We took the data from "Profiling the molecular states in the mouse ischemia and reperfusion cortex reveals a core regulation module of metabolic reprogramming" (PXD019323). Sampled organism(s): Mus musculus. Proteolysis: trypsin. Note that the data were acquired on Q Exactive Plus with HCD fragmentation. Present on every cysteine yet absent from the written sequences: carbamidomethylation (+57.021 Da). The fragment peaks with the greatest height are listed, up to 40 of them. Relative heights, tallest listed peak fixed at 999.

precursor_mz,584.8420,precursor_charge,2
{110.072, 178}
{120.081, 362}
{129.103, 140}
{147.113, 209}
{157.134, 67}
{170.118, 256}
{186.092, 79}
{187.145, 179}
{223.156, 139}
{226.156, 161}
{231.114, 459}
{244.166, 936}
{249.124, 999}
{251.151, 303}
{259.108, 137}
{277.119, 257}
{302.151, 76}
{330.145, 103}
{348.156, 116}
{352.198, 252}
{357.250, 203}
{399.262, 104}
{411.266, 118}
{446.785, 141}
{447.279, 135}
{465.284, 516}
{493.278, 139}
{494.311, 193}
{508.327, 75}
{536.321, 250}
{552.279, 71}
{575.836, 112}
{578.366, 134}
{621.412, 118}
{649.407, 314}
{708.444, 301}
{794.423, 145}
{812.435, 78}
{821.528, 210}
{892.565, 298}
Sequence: EFALK[+86.0368]HLPK - fairly confident, 90%
Modifications: hydroxyisobutyrylation on K5
Chemical formula: C56H89N13O14
Theoretical neutral mass: 1167.6652 Da
Matched intensity: 78%
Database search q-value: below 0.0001
Precursor neutral mass: 1167.669 Da
Order not shown by the fragments: E1-F2
Marked peaks: 147.113 y1, 244.166 y2, 357.250 y3, 494.311 y4, 708.444 y5, 821.528 y6, 411.266 y6++, 892.565 y7, 446.785 y7++, 277.119 b2, 348.156 b3, 812.435 b6, 129.103 y1-H2O, 226.156 y2-H2O, 259.108 b2-H2O, 330.145 b3-H2O, 794.423 b6-H2O, 249.124 a2, 575.836 prec-H2O++, 223.156 HL-CO internal, 251.151 HL internal, 352.198 K[+86.0368]H internal, 399.262 ALK[+86.0368] internal, 465.284 LK[+86.0368]H internal, 536.321 ALK[+86.0368]H internal, 578.366 LK[+86.0368]HL internal, 110.072 Imm-H, 120.081 Imm-F